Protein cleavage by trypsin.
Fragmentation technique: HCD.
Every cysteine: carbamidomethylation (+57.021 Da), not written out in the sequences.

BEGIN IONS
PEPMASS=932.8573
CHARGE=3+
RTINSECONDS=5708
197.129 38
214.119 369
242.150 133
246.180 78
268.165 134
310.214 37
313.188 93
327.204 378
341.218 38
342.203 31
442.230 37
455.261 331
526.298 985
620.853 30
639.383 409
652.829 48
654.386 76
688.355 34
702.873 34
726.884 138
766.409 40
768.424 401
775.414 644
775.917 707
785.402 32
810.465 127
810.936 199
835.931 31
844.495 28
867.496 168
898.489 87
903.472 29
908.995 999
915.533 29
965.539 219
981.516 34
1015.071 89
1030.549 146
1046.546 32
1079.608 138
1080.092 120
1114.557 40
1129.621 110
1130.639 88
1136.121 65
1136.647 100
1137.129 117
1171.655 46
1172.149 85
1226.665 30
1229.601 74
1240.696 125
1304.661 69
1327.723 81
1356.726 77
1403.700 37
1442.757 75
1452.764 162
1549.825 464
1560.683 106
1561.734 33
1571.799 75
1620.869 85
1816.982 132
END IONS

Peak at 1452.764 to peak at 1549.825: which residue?
Difference 97.061, in line with proline (P) (residue mass 97.053).

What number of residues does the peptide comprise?
It has 26 residues.

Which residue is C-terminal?
K, that is, lysine.

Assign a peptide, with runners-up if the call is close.
(carb)-AVLQALEVLPVAPPPEPRSLTAEEVK [confident, 99%]

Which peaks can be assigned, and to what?
246.180 [y2], 1129.621 [y10], 1452.764 [y13], 726.884 [y13^2], 1549.825 [y14], 775.414 [y14^2], 1620.869 [y15], 810.936 [y15^2], 1816.982 [y17], 908.995 [y17^2], 965.539 [y18^2], 1015.071 [y19^2], 1136.121 [y21^2], 1171.655 [y22^2], 214.119 [b2], 327.204 [b3], 455.261 [b4], 526.298 [b5], 639.383 [b6], 768.424 [b7], 867.496 [b8], 766.409 [y14-H2O^2], 1226.665 [y23-H2O^2], 197.129 [int(PV)], 242.150 [int(LQ)], 268.165 [int(PVA)], 310.214 [int(VLP)], 313.188 [int(LQA)], 341.218 [int(VLQ)], 342.203 [int(LEV)], 442.230 [int(QALE)], 775.917 [y14^2 13C], 1172.149 [y22^2 13C]

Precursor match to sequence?
By calculation the m/z is 932.8550, which means an error of +2.4 ppm.